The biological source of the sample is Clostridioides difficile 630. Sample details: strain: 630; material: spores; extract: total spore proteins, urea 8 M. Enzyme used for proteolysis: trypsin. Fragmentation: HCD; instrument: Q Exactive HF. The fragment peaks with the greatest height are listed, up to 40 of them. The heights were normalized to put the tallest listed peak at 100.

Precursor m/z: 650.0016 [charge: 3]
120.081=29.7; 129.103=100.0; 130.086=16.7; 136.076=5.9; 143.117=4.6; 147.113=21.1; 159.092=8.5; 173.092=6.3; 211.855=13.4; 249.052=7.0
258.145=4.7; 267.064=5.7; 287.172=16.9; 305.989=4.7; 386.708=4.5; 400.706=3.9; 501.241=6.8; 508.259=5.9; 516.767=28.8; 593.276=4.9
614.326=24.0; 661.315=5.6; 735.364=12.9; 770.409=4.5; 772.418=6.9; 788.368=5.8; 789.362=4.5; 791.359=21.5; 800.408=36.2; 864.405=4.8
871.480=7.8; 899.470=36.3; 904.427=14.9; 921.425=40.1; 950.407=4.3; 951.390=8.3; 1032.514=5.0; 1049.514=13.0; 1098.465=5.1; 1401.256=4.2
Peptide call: SRQELWVKGETSGNTQK, probability 99%
Modifications: none
Formula: C82H134N26O29
Monoisotopic mass: 1946.9810 Da
Share of listed intensity explained: 60%
Bonds covered: 8 of 16
Species: Clostridioides difficile
Order taken from the database: S1-E4, T11-Q16
Fragment annotation:
120.081=29.7 "unassigned"; 129.103=100.0 "y1-H2O"; 130.086=16.7 "y1-NH3"; 136.076=5.9 "unassigned"; 143.117=4.6 "unassigned"; 147.113=21.1 "y1"; 159.092=8.5 "imm. W"; 173.092=6.3 "unassigned"; 211.855=13.4 "unassigned"; 249.052=7.0 "unassigned"
258.145=4.7 "y2-NH3"; 267.064=5.7 "unassigned"; 287.172=16.9 "unassigned"; 305.989=4.7 "unassigned"; 386.708=4.5 "unassigned"; 400.706=3.9 "b6++"; 501.241=6.8 "b4"; 508.259=5.9 "unassigned"; 516.767=28.8 "unassigned"; 593.276=4.9 "unassigned"
614.326=24.0 "b5"; 661.315=5.6 "unassigned"; 735.364=12.9 "y7"; 770.409=4.5 "unassigned"; 772.418=6.9 "unassigned"; 788.368=5.8 "unassigned"; 789.362=4.5 "unassigned"; 791.359=21.5 "unassigned"; 800.408=36.2 "b6"; 864.405=4.8 "y8"
871.480=7.8 "a7"; 899.470=36.3 "b7"; 904.427=14.9 "unassigned"; 921.425=40.1 "y9"; 950.407=4.3 "unassigned"; 951.390=8.3 "unassigned"; 1032.514=5.0 "unassigned"; 1049.514=13.0 "y10"; 1098.465=5.1 "unassigned"; 1401.256=4.2 "unassigned"